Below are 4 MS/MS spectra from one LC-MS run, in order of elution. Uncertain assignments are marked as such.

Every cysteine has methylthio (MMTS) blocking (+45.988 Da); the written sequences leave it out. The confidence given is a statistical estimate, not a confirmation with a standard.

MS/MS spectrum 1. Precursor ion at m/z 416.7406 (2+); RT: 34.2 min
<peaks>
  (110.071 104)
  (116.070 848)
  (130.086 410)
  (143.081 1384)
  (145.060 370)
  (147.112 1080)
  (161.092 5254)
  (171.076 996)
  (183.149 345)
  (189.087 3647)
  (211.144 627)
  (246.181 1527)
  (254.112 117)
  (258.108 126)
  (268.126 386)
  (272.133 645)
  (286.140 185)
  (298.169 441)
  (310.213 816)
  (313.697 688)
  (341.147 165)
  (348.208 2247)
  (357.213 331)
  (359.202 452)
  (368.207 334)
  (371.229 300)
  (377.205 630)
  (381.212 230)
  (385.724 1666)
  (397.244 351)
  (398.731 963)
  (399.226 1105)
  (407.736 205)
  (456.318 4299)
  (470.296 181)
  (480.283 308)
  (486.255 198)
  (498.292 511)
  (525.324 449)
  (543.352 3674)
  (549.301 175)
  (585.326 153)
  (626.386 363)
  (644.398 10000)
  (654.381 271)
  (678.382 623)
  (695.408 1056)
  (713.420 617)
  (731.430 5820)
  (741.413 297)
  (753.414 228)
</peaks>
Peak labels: 147.112 y1+, 246.181 y2+, 456.318 y4+, 543.352 y5+, 644.398 y6+, 731.430 y7+, 189.087 b2+, 130.086 y1-NH3+, 626.386 y6-H2O+, 313.697 y6-H2O++, 713.420 y7-H2O+, 357.213 y7-H2O++, 171.076 b2-H2O+, 161.092 a2+, 407.736 prec-H2O++, 183.149 internal-PI-CO, 211.144 internal-PI, 268.126 internal-TSP-H2O, 286.140 internal-TSP, 310.213 internal-PIV, 397.244 internal-SPIV, 399.226 internal-TSPI
Best candidate: TSTSPIVK
Reliability: 0.95
Calculated monoisotopic mass: 831.4702 Da
Precursor mass error: -4.2 ppm
Explained intensity: 73%
Backbone bonds with an ion: 6 of 7
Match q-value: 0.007
Measured neutral mass: 831.467 Da
Order not shown by the fragments: P5-I6

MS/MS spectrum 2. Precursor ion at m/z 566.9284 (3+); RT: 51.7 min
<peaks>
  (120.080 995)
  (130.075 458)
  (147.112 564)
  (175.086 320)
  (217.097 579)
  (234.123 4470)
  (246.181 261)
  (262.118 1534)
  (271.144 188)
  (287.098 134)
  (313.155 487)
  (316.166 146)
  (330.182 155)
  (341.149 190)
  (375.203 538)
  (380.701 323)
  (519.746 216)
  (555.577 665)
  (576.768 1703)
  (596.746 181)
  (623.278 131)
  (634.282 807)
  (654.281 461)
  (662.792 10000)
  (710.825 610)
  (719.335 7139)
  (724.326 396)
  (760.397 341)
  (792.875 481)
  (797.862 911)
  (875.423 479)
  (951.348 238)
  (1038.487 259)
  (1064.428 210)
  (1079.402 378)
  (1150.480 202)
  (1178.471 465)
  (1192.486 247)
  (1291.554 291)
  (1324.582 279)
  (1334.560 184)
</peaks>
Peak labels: nothing assigned
Best candidate: none found
Measured neutral mass: 1697.763 Da

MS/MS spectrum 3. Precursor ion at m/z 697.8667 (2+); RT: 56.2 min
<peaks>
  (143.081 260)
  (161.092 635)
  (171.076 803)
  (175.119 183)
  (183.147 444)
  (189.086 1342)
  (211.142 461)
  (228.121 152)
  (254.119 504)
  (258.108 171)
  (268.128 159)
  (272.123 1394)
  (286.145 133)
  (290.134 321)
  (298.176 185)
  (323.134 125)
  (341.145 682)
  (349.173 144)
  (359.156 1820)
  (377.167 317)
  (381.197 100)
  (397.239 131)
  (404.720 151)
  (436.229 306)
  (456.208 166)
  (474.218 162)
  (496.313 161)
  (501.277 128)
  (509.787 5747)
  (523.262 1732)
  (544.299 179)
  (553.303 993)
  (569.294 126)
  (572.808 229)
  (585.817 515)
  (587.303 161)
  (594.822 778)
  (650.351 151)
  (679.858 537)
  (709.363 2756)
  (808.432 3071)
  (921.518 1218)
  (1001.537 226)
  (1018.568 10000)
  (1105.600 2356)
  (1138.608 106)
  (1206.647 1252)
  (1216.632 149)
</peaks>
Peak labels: nothing assigned
Best candidate: unidentified
Measured neutral mass: 1393.719 Da

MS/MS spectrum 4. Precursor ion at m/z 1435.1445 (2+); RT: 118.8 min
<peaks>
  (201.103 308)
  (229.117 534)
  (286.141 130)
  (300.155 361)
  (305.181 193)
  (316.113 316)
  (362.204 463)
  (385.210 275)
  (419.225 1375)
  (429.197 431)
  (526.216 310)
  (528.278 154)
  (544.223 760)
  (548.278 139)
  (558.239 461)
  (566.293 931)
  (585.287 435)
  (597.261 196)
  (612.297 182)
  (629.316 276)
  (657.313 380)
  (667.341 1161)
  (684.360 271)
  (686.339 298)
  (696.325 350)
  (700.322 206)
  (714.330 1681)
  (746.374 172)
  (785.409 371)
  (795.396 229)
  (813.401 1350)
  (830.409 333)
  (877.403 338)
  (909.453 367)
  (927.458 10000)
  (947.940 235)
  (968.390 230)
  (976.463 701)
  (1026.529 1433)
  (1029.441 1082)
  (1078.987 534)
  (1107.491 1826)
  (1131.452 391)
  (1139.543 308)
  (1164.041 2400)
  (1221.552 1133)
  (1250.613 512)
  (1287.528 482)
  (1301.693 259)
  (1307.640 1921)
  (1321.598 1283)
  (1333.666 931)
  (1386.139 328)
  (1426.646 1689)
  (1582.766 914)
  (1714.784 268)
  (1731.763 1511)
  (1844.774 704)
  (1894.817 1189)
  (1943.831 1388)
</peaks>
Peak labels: 305.181 y3+, 362.204 y4+, 419.225 y5+, 566.293 y6+, 667.341 y7+, 830.409 y8+, 927.458 y9+, 229.117 b2+, 300.155 b3+, 429.197 b4+, 544.223 b5+, 700.322 b7+, 548.278 y6-H2O+, 909.453 y9-H2O+, 526.216 b5-H2O+, 1107.491 b10-H2O+, 1426.646 prec-NH3++, 316.113 internal-AED
Best candidate: VEAEDVGVYYCANLQELPYTFGGGTK
Reliability: 0.90
Calculated monoisotopic mass: 2868.2986 Da
Precursor mass error: -8.4 ppm
Explained intensity: 43%
Backbone bonds with an ion: 12 of 25
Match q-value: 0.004
Measured neutral mass: 2868.274 Da
Order not shown by the fragments: V1-E2, V6-G7, V8-L17, G24-K26

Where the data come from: The proteins underwent trypsin digestion. Spectra from LTQ Orbitrap Elite.